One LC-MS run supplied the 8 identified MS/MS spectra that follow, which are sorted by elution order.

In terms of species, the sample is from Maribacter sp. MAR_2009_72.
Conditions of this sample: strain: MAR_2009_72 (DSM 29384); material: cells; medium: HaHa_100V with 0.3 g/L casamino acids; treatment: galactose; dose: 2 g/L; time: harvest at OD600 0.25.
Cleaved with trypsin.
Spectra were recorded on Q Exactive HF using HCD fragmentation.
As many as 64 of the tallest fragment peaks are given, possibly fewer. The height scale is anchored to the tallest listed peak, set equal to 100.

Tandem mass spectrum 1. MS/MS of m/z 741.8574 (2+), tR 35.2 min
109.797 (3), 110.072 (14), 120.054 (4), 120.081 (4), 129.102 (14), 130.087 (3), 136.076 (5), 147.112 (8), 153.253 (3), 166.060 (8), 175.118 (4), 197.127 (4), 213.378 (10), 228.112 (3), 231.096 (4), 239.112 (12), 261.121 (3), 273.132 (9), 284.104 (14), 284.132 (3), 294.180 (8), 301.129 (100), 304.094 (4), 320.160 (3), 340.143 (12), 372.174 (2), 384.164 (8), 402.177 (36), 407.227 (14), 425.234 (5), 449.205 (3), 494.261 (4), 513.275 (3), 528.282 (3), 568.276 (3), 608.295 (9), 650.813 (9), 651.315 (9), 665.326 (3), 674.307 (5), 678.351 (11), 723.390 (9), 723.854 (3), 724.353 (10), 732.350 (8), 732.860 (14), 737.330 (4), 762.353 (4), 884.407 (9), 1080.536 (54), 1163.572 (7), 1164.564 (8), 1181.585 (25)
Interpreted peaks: 147.11 [y1] | 407.23 [y3] | 494.26 [y4] | 608.30 [y5] | 884.41 [y7] | 1080.54 [y9] | 1181.59 [y10] | 301.13 [b2] | 402.18 [b3] | 129.10 [y1-18] | 130.09 [y1-17] | 1163.57 [y10-18] | 1164.56 [y10-17] | 650.81 [y11-18^2+] | 651.32 [y11-17^2+] | 384.16 [b3-18] | 273.13 [a2] | 732.35 [prec-18^2+] | 197.13 [internal PV] | 239.11 [internal HT] | 261.12 [internal PY] | 110.07 [immonium H] | 120.08 [immonium F] | 136.08 [immonium Y]
First choice: YHTPVFENSPYK with an M+1 precursor
Probability correct: 99%
Alternatives: none

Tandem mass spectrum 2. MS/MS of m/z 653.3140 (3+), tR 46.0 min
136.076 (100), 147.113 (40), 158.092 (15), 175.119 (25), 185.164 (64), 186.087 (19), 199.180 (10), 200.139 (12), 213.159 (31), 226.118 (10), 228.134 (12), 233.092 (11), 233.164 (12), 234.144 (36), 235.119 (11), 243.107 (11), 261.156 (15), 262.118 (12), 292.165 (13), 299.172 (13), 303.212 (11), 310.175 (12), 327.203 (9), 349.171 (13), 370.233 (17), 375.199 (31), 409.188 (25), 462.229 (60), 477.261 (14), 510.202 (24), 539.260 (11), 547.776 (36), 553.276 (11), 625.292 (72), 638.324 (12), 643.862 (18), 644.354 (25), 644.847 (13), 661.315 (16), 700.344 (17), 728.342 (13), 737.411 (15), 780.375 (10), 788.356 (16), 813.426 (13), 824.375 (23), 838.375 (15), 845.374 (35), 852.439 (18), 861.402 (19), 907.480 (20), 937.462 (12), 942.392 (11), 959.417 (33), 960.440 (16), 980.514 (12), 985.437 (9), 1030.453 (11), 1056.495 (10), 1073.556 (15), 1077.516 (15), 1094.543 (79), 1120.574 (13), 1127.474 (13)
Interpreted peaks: 147.11 [y1] | 261.16 [y2] | 375.20 [y4] | 462.23 [y5] | 625.29 [y6] | 788.36 [y7] | 845.37 [y8] | 959.42 [y9] | 1030.45 [y10] | 292.17 [b2] | 553.28 [b4] | 700.34 [b5] | 813.43 [b6] | 942.39 [y9-17] | 1127.47 [y11-17] | 824.38 [y15-18^2+] | 1094.54 [b9-18] | 547.78 [b9-18^2+] | 158.09 [internal NA-28] | 186.09 [internal NA] | 200.14 [internal IN-28] | 228.13 [internal IN] | 243.11 [internal ANG] | 262.12 [internal NF] | 299.17 [internal INA] | 409.19 [internal NFF] | 136.08 [immonium Y]
First choice: YKNFFINANGYYSGGNK with an M+1 precursor
Probability correct: 99%
Alternatives: none

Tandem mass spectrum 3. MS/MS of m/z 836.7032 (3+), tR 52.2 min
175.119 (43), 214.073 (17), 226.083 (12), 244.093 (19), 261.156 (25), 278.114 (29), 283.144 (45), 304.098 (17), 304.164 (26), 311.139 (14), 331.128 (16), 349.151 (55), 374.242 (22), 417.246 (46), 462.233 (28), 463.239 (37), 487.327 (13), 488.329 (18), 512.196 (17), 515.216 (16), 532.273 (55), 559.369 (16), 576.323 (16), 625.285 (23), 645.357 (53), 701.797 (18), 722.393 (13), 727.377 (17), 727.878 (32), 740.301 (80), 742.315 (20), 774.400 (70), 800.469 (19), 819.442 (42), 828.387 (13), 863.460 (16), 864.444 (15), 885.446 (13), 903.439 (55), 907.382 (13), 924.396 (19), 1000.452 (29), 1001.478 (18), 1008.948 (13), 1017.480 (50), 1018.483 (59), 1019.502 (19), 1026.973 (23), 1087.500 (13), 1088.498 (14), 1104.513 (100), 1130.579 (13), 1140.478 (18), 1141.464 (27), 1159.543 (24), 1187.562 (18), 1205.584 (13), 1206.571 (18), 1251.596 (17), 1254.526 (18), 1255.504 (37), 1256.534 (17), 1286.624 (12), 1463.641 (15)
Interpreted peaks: 175.12 [y1] | 304.16 [y2] | 417.25 [y3] | 532.27 [y4] | 645.36 [y5] | 774.40 [y6] | 903.44 [y7] | 1017.48 [y8] | 1104.51 [y9] | 1251.60 [y10] | 512.20 [b4] | 625.29 [b5] | 740.30 [b6] | 924.40 [b8] | 1140.48 [b10] | 1254.53 [b11] | 885.45 [y7-18] | 1000.45 [y8-17] | 1087.50 [y9-17] | 226.08 [internal NE-18] | 244.09 [internal NE] | 331.13 [internal SEN] | 349.15 [internal NFS] | 1018.48 [y8 isotope] | 1088.50 [y9-17 isotope]
First choice: MNEHLDPSSENFSNEELDIER with an M+3 precursor
Probability correct: 95%
Alternatives: none

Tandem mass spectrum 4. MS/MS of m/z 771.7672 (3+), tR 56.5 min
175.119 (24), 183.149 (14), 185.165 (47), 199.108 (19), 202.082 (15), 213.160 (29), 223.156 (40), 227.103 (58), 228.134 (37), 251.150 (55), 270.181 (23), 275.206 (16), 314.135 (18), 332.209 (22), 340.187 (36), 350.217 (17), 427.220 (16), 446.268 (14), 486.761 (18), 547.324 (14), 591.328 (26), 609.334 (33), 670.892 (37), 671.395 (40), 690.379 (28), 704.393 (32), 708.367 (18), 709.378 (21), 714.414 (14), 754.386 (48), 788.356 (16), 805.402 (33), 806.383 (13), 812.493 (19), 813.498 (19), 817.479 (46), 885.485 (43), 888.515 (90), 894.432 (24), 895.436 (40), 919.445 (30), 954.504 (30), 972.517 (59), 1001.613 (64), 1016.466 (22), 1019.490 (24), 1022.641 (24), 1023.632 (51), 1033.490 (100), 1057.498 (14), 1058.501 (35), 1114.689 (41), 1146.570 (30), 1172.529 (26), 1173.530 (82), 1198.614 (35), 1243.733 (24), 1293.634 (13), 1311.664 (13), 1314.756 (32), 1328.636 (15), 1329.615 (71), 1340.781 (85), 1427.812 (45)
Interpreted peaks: 275.21 [y2] | 704.39 [y6] | 817.48 [y7] | 888.52 [y8] | 1114.69 [y10] | 1243.73 [y11] | 1340.78 [y12] | 670.89 [y12^2+] | 1427.81 [y13] | 714.41 [y13^2+] | 251.15 [b2] | 350.22 [b3] | 609.33 [b6] | 885.49 [b8] | 972.52 [b9] | 486.76 [b9^2+] | 1198.61 [b11] | 332.21 [b3-18] | 591.33 [b6-18] | 754.39 [b7-18] | 954.50 [b9-18] | 223.16 [a2] | 185.17 [internal LV-28] | 199.11 [internal PE-28] | 213.16 [internal LV] | 227.10 [internal PE] | 228.13 [internal LN] | 314.14 [internal SPE] | 340.19 [internal PEL] | 427.22 [internal ISPE] | 671.40 [y12^2+ isotope]
First choice: HLVTASYISPELLALNESVKK with an M+1 precursor
Probability correct: 99%
Alternatives: none

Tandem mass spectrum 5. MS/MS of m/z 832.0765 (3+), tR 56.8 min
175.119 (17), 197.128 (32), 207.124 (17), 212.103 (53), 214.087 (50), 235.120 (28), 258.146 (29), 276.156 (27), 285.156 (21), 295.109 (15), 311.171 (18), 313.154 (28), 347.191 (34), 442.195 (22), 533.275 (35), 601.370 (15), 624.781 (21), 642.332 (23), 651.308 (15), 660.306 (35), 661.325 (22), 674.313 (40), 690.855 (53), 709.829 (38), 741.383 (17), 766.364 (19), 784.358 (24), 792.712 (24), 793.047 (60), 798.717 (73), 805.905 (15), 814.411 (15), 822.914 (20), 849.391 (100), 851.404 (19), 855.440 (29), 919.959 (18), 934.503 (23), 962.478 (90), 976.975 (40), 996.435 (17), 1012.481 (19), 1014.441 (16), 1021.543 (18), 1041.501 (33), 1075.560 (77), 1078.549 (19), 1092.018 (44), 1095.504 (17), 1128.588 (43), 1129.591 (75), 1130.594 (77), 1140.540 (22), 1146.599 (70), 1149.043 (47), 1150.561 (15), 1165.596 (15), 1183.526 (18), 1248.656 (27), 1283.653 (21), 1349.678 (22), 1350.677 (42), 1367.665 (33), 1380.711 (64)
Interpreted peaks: 276.16 [y2] | 347.19 [y3] | 533.28 [y4] | 661.33 [y5] | 849.39 [y7] | 962.48 [y8] | 1075.56 [y9] | 1146.60 [y10] | 1283.65 [y11] | 642.33 [y11^2+] | 1380.71 [y12] | 690.86 [y12^2+] | 741.38 [y13^2+] | 805.91 [y14^2+] | 855.44 [y15^2+] | 919.96 [y16^2+] | 976.98 [y17^2+] | 1041.50 [y18^2+] | 1092.02 [y19^2+] | 1149.04 [y20^2+] | 798.72 [y21^3+] | 197.13 [b2] | 311.17 [b3] | 674.31 [b12^2+] | 709.83 [b13^2+] | 766.36 [b14^2+] | 822.91 [b15^2+] | 258.15 [y2-18] | 1128.59 [y10-18] | 1140.54 [y20-17^2+] | 1095.50 [b10-18] | 814.41 [b15-17^2+] | 207.12 [internal PH-28] | 212.10 [internal PN] | 235.12 [internal PH] | 442.20 [internal PNTE] | 1129.59 [y10-18 isotope] | 1130.59 [y10-18 2nd isotope]
First choice: VPNTENEVETPHAILGMQWAEK with an M+1 precursor
Probability correct: 99%
Alternatives: none

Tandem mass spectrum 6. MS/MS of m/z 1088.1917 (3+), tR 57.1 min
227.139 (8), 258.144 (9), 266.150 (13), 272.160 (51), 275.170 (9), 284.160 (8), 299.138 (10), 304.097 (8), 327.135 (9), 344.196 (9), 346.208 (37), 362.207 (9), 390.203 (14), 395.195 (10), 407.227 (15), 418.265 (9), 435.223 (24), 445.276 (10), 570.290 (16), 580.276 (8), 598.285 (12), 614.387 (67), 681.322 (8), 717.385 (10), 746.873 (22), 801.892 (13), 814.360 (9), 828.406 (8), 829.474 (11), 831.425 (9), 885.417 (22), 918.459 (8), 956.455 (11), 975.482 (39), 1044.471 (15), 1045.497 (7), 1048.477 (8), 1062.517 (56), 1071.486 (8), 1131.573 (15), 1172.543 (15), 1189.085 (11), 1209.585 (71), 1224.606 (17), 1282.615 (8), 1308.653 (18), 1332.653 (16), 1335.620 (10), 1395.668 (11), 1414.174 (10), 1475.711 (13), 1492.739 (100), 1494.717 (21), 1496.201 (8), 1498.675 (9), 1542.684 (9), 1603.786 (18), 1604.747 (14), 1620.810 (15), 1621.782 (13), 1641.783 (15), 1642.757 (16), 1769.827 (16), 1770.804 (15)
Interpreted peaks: 275.17 [y2] | 346.21 [y3] | 445.28 [y4] | 717.39 [y7] | 831.43 [y8] | 918.46 [y9] | 975.48 [y10] | 1062.52 [y11] | 1209.59 [y12] | 1308.65 [y13] | 1395.67 [y14] | 1492.74 [y15] | 746.87 [y15^2+] | 1620.81 [y16] | 1131.57 [y22^2+] | 1189.09 [y23^2+] | 1224.61 [y24^2+] | 1332.65 [y26^2+] | 1414.17 [y27^2+] | 272.16 [b3] | 435.22 [b4] | 598.29 [b5] | 814.36 [b7] | 1542.68 [b14] | 1641.78 [b15] | 1769.83 [b16] | 885.42 [b16^2+] | 1172.54 [b22^2+] | 258.14 [y2-17] | 1045.50 [y11-17] | 1475.71 [y15-17] | 1603.79 [y16-17] | 801.89 [y16-18^2+] | 580.28 [b5-18] | 681.32 [b6-18] | 407.23 [a4] | 570.29 [a5] | 266.15 [internal PSV-18] | 284.16 [internal PSV] | 299.14 [internal YY-28] | 327.14 [internal YY]
First choice: TGIYYTDAN[Deamidated]GEDKLVQPSVFSGSNSNAVAQK with an M+1 precursor
Probability correct: 90%
Alternatives: none

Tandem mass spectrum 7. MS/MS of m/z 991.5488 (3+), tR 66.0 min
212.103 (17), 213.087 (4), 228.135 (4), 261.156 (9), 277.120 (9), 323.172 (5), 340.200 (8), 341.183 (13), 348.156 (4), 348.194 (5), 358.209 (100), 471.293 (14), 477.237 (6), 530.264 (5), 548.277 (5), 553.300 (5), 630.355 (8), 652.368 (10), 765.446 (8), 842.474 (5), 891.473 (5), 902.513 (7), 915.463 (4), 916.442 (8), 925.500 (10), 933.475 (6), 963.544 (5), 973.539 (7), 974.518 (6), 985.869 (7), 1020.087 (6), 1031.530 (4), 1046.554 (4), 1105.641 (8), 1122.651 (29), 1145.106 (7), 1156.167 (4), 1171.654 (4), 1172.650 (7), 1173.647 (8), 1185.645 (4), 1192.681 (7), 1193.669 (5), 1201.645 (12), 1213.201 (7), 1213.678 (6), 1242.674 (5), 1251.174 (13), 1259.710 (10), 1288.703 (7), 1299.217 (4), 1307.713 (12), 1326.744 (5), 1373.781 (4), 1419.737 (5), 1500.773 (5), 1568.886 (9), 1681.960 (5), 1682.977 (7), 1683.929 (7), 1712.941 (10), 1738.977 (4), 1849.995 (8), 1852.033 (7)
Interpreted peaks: 261.16 [y2] | 358.21 [y3] | 471.29 [y4] | 1122.65 [y10] | 1259.71 [y11] | 630.36 [y11^2+] | 1683.93 [y15] | 842.47 [y15^2+] | 963.54 [y17^2+] | 1020.09 [y18^2+] | 348.19 [b3] | 477.24 [b4] | 548.28 [b5] | 933.48 [b9] | 1046.55 [b10] | 1288.70 [b12] | 1500.77 [b14] | 1712.94 [b16] | 1850.00 [b17] | 925.50 [b17^2+] | 1031.53 [b19^2+] | 1145.11 [b21^2+] | 1201.65 [b22^2+] | 1251.17 [b23^2+] | 1307.71 [b24^2+] | 340.20 [y3-18] | 341.18 [y3-17] | 1105.64 [y10-17] | 1242.67 [y11-17] | 1568.89 [y14-18] | 530.26 [b5-18] | 915.46 [b9-18] | 916.44 [b9-17] | 1299.22 [b24-17^2+] | 212.10 [internal NP] | 213.09 [internal PD] | 228.14 [internal QV] | 277.12 [internal FE] | 348.16 [internal FEA] | 553.30 [internal PDQVL] | 652.37 [internal PDQVLV]
First choice: SIFEANTGILKNPDVIHPDQVLVIPNK with an M+1 precursor
Probability correct: 99%
Alternatives: none

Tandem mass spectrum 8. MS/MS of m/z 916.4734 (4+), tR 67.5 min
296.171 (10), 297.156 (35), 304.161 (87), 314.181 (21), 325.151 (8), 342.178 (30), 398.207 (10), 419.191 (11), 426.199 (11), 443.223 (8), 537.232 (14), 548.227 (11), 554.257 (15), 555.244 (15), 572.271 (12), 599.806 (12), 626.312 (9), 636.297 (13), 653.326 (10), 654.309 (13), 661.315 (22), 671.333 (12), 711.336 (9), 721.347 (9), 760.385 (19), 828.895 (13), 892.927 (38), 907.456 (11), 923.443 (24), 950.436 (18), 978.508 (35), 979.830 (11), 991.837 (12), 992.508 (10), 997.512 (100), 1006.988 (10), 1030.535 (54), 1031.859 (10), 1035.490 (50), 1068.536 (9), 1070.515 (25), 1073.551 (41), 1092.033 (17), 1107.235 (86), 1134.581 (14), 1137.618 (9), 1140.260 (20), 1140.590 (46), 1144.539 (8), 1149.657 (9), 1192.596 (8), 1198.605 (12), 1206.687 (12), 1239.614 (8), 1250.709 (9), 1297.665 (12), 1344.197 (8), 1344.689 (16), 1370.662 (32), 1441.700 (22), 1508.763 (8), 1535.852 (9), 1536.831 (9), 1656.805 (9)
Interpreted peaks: 304.16 [y2] | 419.19 [y3] | 548.23 [y4] | 661.32 [y5] | 760.39 [y6] | 923.44 [y7] | 1070.52 [y8] | 1198.61 [y9] | 599.81 [y9^2+] | 1370.66 [y11] | 1441.70 [y12] | 721.35 [y12^2+] | 1656.81 [y14] | 828.90 [y14^2+] | 892.93 [y16^2+] | 950.44 [y17^2+] | 1006.99 [y18^2+] | 1035.49 [y19^2+] | 1092.03 [y20^2+] | 978.51 [y27^3+] | 997.51 [y28^3+] | 1030.54 [y29^3+] | 1073.55 [y30^3+] | 1107.24 [y31^3+] | 1140.26 [y32^3+] | 342.18 [b4] | 443.22 [b5] | 572.27 [b6] | 671.33 [b7] | 1068.54 [b11] | 1239.61 [y23-18^2+] | 325.15 [b4-17] | 426.20 [b5-17] | 554.26 [b6-18] | 555.24 [b6-17] | 653.33 [b7-18] | 654.31 [b7-17] | 711.34 [b8-17] | 314.18 [a4] | 1140.59 [y32^3+ isotope]
First choice: GNAVTEVGPSRPISILGLDGASQAGDKFYVLEDER with an M+2 precursor
Probability correct: 98%
Alternatives: none